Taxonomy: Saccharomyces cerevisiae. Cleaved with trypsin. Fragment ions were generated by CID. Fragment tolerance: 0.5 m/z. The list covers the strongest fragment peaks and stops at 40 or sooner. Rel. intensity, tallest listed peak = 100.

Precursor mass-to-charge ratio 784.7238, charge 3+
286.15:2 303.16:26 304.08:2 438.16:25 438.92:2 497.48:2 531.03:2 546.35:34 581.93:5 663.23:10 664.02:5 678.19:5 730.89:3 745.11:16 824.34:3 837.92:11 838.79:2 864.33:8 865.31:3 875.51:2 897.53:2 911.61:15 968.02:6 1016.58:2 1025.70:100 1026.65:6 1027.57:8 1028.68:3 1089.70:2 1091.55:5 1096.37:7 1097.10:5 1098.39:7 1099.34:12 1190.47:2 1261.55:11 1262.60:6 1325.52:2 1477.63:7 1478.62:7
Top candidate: [iTRAQ8plex]-REGIDTDAYYWFIDQR
Chance of being right: 0.99
Modified residues: an iTRAQ 8-plex tag on the N-terminus
Formula: C100[13C]7H154N27[15N]O32
Calculated monoisotopic mass: 2351.1489 Da
Precursor error: +0.3 ppm
Share of listed intensity explained: 84%
Bonds covered: 10 of 15
From protein: Asparagine--tRNA ligase, cytoplasmic (DED81, P38707)
Position in protein: 497-512
Measured neutral mass: 2351.150 Da
Labelled peaks: y2 (303.16) | y5 (678.19) | y6 (864.33) | y7 (1027.57) | y8 (1190.47) | y9 (1261.55) | y11 (1477.63) | b5 (875.51) | b5++ (438.16) | b7 (1091.55) | b7++ (546.35) | b8++ (581.93) | b9 (1325.52) | b9++ (663.23) | b10++ (745.11) | b11++ (837.92) | b12++ (911.61) | b13++ (968.02) | b14++ (1025.70) | b15++ (1089.70) | y2-NH3 (286.15) | y6 iso1 (865.31) | y7 iso1 (1028.68) | y9 iso1 (1262.60) | y11 iso1 (1478.62)